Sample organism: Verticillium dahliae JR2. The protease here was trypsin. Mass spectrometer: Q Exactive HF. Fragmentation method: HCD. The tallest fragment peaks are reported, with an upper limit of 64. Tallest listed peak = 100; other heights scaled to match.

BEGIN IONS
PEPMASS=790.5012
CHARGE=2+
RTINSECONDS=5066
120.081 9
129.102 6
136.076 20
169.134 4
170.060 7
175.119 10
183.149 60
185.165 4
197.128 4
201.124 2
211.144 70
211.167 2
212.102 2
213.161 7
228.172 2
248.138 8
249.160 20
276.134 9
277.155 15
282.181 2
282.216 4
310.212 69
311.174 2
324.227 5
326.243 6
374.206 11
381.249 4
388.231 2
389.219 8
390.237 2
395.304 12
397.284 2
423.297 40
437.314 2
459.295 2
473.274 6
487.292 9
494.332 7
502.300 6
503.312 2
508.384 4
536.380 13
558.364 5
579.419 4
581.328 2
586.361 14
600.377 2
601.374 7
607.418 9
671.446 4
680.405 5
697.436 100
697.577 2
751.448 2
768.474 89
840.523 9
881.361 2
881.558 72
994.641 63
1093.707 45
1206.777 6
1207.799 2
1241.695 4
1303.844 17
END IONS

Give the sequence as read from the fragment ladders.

For the precursor at m/z 790.5012 in charge state 2+, the neutral mass is 1578.988 Da.

From the C-terminus, the y series, with water plus one proton (19.018) as its origin:
y1 175.119: +156.101 = R
y3 388.231: +213.112 = maybe G + R, or N + V; order not shown
y5 600.377: +212.146 = maybe L/I + V; order not shown
y6 697.436: +97.059 = P
y7 768.474: +71.038 = A
y8 881.558: +113.084 = L/I
y9 994.641: +113.083 = L/I
y? 1303.844: +309.203 = a gap, left open
Going from the last y ion to the whole peptide (MH+): 276.15 = maybe L/I + Y; order not shown

Here is the b series, read from the N-terminus and starting from a proton (1.007):
b2 277.155: +276.148 = maybe L/I + Y; order not shown
b3 374.206: +97.051 = P
b4 487.292: +113.086 = L/I
b5 586.361: +99.069 = V
b? 1093.707: +507.346 = a gap, left open

Joining the ladders at b 1093.707 and y 600.377: 113.08 = L/I
Joining the ladders at b 1093.707 and y 388.231: 99.06 = V

Combined: [gap 276.148]PLVLLAPLV[gap 213.112]R. These steps give only the mass of each gap. Leu and Ile weigh the same, so both are written L.

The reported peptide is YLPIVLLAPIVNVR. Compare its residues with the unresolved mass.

- YL: calculated 276.147, observed 276.148
- NV: calculated 213.111, observed 213.112
Whole peptide: calculated 1578.986 Da, measured 1578.988.

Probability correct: 99%
Interpreted peaks: {"imm(Y)": 136.076, "y1": 175.119, "int(LP-CO)": 183.149, "int(IV-CO)": 185.165, "int(LP)": 211.144, "int(IV)": 213.161, "a2": 249.160, "b2": 277.155, "int(LAP)": 282.181, "int(PIV)": 310.212, "int(LPI)": 324.227, "int(IVL)": 326.243, "b3": 374.206, "int(APIV)": 381.249, "y3": 388.231, "int(VLLA)": 397.284, "int(LPIV)": 423.297, "a4": 459.295, "b4": 487.292, "int(PIVLL)": 536.380, "a5": 558.364, "b5": 586.361, "y5": 600.377, "int(PIVLLA)": 607.418, "y6-NH3": 680.405, "y6": 697.436, "y7-NH3": 751.448, "y7": 768.474, "y8": 881.558, "y9": 994.641, "b10": 1093.707, "y12": 1303.844}